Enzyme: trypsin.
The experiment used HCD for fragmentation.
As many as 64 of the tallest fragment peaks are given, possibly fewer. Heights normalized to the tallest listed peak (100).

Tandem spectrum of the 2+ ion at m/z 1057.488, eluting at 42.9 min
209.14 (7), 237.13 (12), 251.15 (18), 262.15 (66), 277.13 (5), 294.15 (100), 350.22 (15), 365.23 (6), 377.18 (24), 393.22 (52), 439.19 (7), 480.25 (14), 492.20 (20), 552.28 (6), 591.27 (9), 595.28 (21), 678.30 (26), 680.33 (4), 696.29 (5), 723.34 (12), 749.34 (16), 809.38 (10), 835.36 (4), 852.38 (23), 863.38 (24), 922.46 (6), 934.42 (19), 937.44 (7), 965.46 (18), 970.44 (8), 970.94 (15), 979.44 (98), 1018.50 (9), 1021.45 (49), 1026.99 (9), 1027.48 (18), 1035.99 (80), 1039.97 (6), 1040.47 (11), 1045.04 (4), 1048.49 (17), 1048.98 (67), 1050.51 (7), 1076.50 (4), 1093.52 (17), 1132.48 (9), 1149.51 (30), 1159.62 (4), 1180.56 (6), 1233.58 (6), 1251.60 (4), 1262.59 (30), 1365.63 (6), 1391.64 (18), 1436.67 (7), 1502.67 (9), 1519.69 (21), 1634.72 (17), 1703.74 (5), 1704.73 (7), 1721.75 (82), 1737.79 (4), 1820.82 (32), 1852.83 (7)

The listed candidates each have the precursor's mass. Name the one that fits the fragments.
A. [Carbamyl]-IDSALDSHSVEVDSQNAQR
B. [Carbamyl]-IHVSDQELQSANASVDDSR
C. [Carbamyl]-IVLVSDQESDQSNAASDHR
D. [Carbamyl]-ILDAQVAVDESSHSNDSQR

Answer: B ([Carbamyl]-IHVSDQELQSANASVDDSR).

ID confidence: secure, 99%
Assignments: 209.14 internal-HV-CO | 237.13 internal-HV | 262.15 y2 | 294.15 b2 | 365.23 a3 | 377.18 y3 | 393.22 b3 | 439.19 internal-HVSD | 480.25 b4 | 492.20 y4 | 591.27 y5 | 595.28 b5 | 678.30 y6 | 723.34 b6 | 749.34 y7 | 835.36 b7-NH3 | 852.38 b7 | 863.38 y8 | 934.42 y9 | 965.46 b8 | 970.94 y18-NH3++ | 979.44 y18++ | 1021.45 y10 | 1048.49 precursor-H2O++ | 1048.98 precursor-NH3++ | 1076.50 b9-NH3 | 1093.52 b9 | 1132.48 y11-NH3 | 1149.51 y11 | 1180.56 b10 | 1233.58 b11-H2O | 1251.60 b11 | 1262.59 y12 | 1365.63 b12 | 1391.64 y13 | 1436.67 b13 | 1502.67 y14-NH3 | 1519.69 y14 | 1634.72 y15 | 1703.74 y16-H2O | 1704.73 y16-NH3 | 1721.75 y16 | 1737.79 b16 | 1820.82 y17 | 1852.83 b17